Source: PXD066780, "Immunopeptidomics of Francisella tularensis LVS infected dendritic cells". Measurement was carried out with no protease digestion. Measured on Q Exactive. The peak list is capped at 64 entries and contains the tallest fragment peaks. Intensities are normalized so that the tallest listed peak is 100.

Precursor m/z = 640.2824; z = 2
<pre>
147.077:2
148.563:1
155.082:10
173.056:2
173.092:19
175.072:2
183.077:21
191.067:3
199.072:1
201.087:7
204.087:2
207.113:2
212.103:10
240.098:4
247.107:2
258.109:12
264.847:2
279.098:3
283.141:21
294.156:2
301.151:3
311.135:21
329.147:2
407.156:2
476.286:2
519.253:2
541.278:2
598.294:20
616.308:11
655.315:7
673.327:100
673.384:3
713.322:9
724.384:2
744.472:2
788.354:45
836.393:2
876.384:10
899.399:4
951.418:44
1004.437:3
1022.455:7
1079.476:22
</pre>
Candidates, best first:
#1 EAGAYDGPRTADG [0.99]
PTMs: none
Formula: C52H78N16O22
Precursor mass error: +2.0 ppm
Backbone bonds with an ion: 8 of 12
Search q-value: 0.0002
Taxon: Mus musculus
Residues whose order the peaks leave open: E1-A2, R9-A11, D12-G13
Interpreted peaks: y2 (191.067), y5 (519.253), y6 (616.308), y7 (673.327), y8 (788.354), y9 (951.418), y10 (1022.455), y11 (1079.476), b2 (201.087), b3 (258.109), b4 (329.147), y2-H2O (173.056), y6-H2O (598.294), y7-H2O (655.315), y10-H2O (1004.437), b2-H2O (183.077), b3-H2O (240.098), b4-H2O (311.135), b9-H2O (899.399), a2 (173.092), a4 (301.151), int. GP (155.082), int. YD (279.098), int. GAYD (407.156)